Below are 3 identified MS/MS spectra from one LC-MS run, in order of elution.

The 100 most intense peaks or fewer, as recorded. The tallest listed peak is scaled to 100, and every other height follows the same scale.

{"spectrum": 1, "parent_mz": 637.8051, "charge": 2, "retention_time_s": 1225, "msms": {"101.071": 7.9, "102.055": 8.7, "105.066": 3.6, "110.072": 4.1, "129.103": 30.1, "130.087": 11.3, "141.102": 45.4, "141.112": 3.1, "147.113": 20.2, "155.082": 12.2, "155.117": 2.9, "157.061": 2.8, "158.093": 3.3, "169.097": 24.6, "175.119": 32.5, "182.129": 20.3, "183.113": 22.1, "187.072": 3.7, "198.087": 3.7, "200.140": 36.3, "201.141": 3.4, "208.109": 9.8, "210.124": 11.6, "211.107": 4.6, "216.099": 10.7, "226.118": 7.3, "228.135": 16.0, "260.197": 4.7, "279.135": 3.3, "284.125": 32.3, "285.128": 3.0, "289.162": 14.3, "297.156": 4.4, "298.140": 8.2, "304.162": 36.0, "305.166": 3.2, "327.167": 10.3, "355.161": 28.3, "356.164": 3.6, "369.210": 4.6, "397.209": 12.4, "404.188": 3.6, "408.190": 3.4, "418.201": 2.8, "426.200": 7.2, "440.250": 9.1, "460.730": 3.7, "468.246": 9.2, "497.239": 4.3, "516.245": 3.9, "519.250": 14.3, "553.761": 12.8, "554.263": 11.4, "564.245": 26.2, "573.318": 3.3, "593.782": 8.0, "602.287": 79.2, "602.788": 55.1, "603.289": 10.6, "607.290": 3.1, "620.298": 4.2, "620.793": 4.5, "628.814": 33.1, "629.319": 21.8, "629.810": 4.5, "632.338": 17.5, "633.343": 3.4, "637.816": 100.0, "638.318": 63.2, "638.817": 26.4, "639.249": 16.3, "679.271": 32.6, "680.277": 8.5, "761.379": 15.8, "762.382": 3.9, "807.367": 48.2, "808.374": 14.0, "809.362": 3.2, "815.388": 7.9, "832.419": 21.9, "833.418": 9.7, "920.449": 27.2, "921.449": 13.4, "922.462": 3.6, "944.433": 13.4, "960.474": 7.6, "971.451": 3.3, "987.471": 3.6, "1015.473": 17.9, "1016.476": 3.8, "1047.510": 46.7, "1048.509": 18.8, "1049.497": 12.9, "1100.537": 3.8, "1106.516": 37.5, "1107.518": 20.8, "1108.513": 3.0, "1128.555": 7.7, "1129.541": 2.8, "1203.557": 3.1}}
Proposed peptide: APGEIKDMEER (confidence 99%)
Peak assignments:
m/z 102.055: imm(E)
m/z 141.102: a2
m/z 155.082: internal PG
m/z 158.093: y1-17
m/z 169.097: b2
m/z 175.119: y1
m/z 187.072: internal GE
m/z 208.109: b3-18
m/z 226.118: b3
m/z 284.125: internal PGE
m/z 285.128: internal PGE M+1
m/z 304.162: y2
m/z 305.166: y2 M+1
m/z 327.167: a4
m/z 355.161: b4
m/z 356.164: b4 M+1
m/z 397.209: internal PGEI
m/z 404.188: y6^2+
m/z 440.250: a5
m/z 460.730: y7^2+
m/z 468.246: b5
m/z 516.245: y8-18^2+
m/z 553.761: y9^2+
m/z 554.263: y9^2+ M+1
m/z 564.245: y4
m/z 602.287: y10^2+
m/z 602.788: y10^2+ M+1
m/z 603.289: y10^2+ M+2
m/z 679.271: y5
m/z 680.277: y5 M+1
m/z 807.367: y6
m/z 808.374: y6 M+1
m/z 920.449: y7
m/z 921.449: y7 M+1
m/z 971.451: b9
m/z 1049.497: y8
m/z 1106.516: y9
m/z 1107.518: y9 M+1
m/z 1108.513: y9 M+2
Further peaks fit a co-eluting peptide: QVSQAELTENR (2+, m/z 637.82): b2 228.135, y2 289.162, y4 519.250, y5 632.338, y6 761.379, y7 832.419, y8 960.474, y9 1047.510

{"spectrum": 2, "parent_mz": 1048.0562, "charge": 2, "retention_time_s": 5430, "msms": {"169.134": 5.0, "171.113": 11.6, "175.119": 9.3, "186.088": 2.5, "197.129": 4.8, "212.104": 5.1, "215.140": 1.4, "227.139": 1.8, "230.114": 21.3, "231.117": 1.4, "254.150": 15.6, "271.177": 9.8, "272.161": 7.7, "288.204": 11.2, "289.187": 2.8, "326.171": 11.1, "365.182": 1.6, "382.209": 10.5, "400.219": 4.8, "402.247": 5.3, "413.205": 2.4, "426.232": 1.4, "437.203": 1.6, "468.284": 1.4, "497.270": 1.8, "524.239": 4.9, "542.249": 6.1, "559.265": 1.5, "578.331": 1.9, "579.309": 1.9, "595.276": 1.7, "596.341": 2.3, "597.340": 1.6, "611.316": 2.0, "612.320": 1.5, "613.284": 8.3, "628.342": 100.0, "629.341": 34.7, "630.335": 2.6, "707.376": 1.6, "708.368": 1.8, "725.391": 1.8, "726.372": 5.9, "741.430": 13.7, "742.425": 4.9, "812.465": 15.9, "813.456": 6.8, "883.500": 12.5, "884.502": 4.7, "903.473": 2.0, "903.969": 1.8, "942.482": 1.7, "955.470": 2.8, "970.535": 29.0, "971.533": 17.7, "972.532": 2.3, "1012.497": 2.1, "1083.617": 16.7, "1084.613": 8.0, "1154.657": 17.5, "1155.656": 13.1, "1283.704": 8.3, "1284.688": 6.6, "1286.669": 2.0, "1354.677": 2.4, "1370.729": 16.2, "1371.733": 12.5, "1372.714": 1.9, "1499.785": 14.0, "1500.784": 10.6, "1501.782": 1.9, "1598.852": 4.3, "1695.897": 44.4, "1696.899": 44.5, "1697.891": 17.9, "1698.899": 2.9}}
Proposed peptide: GLTQPVESEALSAAIPENLR (confidence 99%)
Peak assignments:
m/z 169.134: internal PV-28
m/z 171.113: b2
m/z 175.119: y1
m/z 197.129: internal PV
m/z 212.104: internal TQ-18
m/z 215.140: internal LT
m/z 230.114: internal TQ
m/z 231.117: internal TQ M+1
m/z 254.150: b3-18
m/z 271.177: y2-17
m/z 272.161: b3
m/z 288.204: y2
m/z 326.171: internal PVE
m/z 382.209: b4-18
m/z 400.219: b4
m/z 402.247: y3
m/z 413.205: internal PVES
m/z 497.270: b5
m/z 542.249: internal PVESE
m/z 578.331: b6-18
m/z 579.309: b6-17
m/z 596.341: b6
m/z 597.340: b6 M+1
m/z 611.316: y5-17
m/z 612.320: y5-17 M+1
m/z 613.284: internal PVESEA
m/z 628.342: y5
m/z 629.341: y5 M+1
m/z 707.376: b7-18
m/z 725.391: b7
m/z 741.430: y6
m/z 812.465: y7
m/z 883.500: y8
m/z 884.502: y8 M+1
m/z 903.473: y17-18^2+
m/z 903.969: y17-18^2+ M+1
m/z 970.535: y9
m/z 971.533: y9 M+1
m/z 972.532: y9 M+2
m/z 1012.497: b10
m/z 1083.617: y10
m/z 1084.613: y10 M+1
m/z 1154.657: y11
m/z 1155.656: y11 M+1
m/z 1283.704: y12
m/z 1354.677: b14
m/z 1370.729: y13
m/z 1371.733: y13 M+1
m/z 1499.785: y14
m/z 1500.784: y14 M+1
m/z 1501.782: y14 M+2
m/z 1598.852: y15
m/z 1695.897: y16
m/z 1696.899: y16 M+1
m/z 1697.891: y16 M+2
m/z 1698.899: y16 M+3

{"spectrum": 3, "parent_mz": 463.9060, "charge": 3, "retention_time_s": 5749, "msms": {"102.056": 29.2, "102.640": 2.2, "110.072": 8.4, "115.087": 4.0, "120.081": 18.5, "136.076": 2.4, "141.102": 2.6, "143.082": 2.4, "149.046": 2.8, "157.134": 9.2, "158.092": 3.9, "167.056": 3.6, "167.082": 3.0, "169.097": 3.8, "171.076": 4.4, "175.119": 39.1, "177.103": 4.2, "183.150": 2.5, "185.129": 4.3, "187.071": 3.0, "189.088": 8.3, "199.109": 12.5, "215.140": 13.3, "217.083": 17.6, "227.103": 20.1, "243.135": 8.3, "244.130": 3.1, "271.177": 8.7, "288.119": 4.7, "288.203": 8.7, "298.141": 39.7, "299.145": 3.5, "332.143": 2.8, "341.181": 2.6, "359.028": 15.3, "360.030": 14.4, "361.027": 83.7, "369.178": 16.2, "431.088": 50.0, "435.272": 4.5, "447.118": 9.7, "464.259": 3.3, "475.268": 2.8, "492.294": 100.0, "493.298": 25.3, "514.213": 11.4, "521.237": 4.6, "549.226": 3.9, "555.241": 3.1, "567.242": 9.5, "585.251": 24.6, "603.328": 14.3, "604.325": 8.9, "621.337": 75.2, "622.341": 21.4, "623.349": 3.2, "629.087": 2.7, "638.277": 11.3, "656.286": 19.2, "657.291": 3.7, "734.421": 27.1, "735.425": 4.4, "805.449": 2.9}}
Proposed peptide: TDAPEAALEGFLR (confidence 99%)
Peak assignments:
m/z 102.056: imm(E)
m/z 115.087: internal AA-28
m/z 120.081: imm(F)
m/z 141.102: internal AP-28
m/z 143.082: internal AA
m/z 157.134: internal AL-28
m/z 158.092: y1-17
m/z 169.097: internal AP
m/z 175.119: y1
m/z 185.129: internal AL
m/z 187.071: internal DA
m/z 189.088: a2
m/z 199.109: internal PE-28
m/z 215.140: internal LE-28
m/z 217.083: b2
m/z 227.103: internal PE
m/z 243.135: internal LE
m/z 271.177: y2-17
m/z 288.119: b3
m/z 288.203: y2
m/z 298.141: internal APE
m/z 299.145: internal APE M+1
m/z 369.178: internal APEA
m/z 435.272: y3
m/z 475.268: y4-17
m/z 492.294: y4
m/z 493.298: y4 M+1
m/z 514.213: b5
m/z 567.242: b6-18
m/z 585.251: b6
m/z 603.328: y5-18
m/z 621.337: y5
m/z 622.341: y5 M+1
m/z 623.349: y5 M+2
m/z 638.277: b7-18
m/z 656.286: b7
m/z 657.291: b7 M+1
m/z 734.421: y6
m/z 735.425: y6 M+1
m/z 805.449: y7

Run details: The sample was prepared from Paracoccus denitrificans PD1222. Sample conditions: strain: PD1222; material: cells; time: mid-exponential phase; extract: SDS lysate, tryptic peptides (SP3). Proteins were cut into peptides with trypsin. The instrument in this experiment was Q Exactive.